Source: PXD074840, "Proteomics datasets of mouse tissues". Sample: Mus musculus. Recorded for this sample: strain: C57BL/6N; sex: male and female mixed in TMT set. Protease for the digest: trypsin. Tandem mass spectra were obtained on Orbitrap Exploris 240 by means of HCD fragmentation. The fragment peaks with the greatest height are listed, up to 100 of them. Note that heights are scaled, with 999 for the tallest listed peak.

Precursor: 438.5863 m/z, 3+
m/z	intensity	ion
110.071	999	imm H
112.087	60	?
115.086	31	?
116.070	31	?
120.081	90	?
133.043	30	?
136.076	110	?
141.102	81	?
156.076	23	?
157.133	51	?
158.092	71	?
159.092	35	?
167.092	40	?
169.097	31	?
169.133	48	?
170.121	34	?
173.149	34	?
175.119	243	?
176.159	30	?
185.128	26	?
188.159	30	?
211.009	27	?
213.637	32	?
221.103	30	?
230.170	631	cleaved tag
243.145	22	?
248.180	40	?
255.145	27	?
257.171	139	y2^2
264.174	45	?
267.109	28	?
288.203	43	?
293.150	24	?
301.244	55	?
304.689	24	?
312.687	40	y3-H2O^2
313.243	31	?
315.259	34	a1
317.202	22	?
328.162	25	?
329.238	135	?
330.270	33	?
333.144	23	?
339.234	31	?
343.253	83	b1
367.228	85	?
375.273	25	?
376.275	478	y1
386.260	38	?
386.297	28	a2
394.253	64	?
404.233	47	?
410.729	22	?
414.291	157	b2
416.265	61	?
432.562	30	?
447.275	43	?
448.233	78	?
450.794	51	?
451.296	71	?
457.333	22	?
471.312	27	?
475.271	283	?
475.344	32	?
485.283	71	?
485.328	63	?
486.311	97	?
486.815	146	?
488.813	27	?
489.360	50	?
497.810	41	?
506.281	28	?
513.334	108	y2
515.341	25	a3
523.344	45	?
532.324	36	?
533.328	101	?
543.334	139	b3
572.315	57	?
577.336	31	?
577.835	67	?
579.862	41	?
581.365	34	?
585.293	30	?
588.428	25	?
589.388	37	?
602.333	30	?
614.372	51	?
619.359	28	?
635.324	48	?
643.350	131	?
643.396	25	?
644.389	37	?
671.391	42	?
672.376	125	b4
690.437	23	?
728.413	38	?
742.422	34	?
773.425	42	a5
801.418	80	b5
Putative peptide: (tmt)-LAEEEHK(tmt)
Confidence in the match: 0.99
Mods: a TMT 6/10/11-plex tag on the N-terminus and a TMT 6/10/11-plex tag on K7
Backbone bonds with an ion: 6 of 6
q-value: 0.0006
Taxon: Mus musculus